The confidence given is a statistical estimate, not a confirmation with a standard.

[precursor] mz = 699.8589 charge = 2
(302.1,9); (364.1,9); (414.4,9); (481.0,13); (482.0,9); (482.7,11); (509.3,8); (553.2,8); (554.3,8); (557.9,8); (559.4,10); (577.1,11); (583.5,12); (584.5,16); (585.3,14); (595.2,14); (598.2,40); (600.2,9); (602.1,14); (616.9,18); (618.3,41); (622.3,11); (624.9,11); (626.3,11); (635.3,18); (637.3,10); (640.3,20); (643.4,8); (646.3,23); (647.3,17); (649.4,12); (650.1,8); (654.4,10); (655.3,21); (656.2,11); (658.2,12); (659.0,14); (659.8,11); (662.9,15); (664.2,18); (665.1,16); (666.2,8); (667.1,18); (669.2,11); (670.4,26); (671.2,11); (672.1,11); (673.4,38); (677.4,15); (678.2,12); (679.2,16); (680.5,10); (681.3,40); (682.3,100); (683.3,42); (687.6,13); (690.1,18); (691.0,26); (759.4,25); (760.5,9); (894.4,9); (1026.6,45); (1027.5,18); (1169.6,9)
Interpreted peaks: y9 (1026.6); parent-H2O 2+ (691.0); y6 (759.4); b7 (640.3); y9 M+1 (1027.5); y12 2+ (649.4); b7-H2O (622.3); y6 M+1 (760.5); b3 (302.1)
Shortlist: {"TEAAPAVPEEEKK": 0.90}
Molecular formula: C60H99N15O23
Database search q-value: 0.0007
Residues whose order the peaks leave open: E2-A3, P5-V7, P8-K13

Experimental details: Cleavage enzyme: trypsin. Ion dissociation was performed by CID. Fragment tolerance: 0.5 m/z.